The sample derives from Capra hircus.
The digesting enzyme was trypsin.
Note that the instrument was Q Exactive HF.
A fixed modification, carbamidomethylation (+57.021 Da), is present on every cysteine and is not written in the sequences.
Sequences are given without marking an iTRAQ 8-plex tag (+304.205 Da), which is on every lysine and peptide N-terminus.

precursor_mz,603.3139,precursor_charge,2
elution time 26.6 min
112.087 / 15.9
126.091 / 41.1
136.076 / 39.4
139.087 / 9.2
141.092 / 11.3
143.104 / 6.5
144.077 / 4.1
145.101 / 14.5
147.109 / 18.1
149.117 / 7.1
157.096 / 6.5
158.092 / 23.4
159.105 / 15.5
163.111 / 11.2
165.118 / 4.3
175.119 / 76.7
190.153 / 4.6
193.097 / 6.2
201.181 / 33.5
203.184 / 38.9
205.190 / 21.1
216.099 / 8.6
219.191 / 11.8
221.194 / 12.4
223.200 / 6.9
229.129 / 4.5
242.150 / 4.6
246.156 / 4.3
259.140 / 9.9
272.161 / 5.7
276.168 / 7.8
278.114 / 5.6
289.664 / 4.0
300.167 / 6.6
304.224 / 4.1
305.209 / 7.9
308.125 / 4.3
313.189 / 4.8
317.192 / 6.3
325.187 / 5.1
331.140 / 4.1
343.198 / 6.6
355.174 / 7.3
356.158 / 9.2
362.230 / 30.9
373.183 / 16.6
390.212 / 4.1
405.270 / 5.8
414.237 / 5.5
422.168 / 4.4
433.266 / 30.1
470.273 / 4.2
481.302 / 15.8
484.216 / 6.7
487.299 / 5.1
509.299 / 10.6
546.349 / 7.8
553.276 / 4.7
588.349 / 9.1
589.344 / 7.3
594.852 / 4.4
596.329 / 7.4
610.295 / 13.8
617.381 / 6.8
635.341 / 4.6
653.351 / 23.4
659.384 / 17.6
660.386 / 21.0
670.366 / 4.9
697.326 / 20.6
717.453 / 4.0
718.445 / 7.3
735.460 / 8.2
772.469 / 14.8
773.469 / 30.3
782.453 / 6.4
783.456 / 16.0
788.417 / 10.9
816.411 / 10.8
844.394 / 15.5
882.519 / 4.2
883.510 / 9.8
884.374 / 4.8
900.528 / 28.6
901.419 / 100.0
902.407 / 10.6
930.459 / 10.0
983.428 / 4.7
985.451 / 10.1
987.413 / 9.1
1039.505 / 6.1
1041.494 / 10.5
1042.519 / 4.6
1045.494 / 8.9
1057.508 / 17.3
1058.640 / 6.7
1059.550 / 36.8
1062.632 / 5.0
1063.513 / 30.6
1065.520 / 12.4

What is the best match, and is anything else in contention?
GFSGYNTR, probability 99%

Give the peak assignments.
y1 (175.119); Y immonium (136.076); b1 (362.230); b4 (653.351); y1-17 (158.092); y6 (697.326); y3-17 (373.183); R-17 immonium (112.087); a2 (481.302); y7 (844.394); y5 (610.295); b5 (816.411); b2 (509.299); b6 (930.459); y2-17 (259.140); y2 (276.168); b3 (596.329); y4 (553.276); b4-18 (635.341); internal SGYN (422.168); internal SGY (308.125); y3 (390.212)

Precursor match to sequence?
Calculation gives m/z 603.3144, hence an error of -0.9 ppm.

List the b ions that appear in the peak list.
b1, b2, b3, b4, b5 and b6.

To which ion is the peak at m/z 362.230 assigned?
The ion b1 gives the peak at m/z 362.230; it corresponds to the first residue (G), charge 1+.

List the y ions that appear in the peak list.
y1, y2, y3, y4, y5, y6 and y7.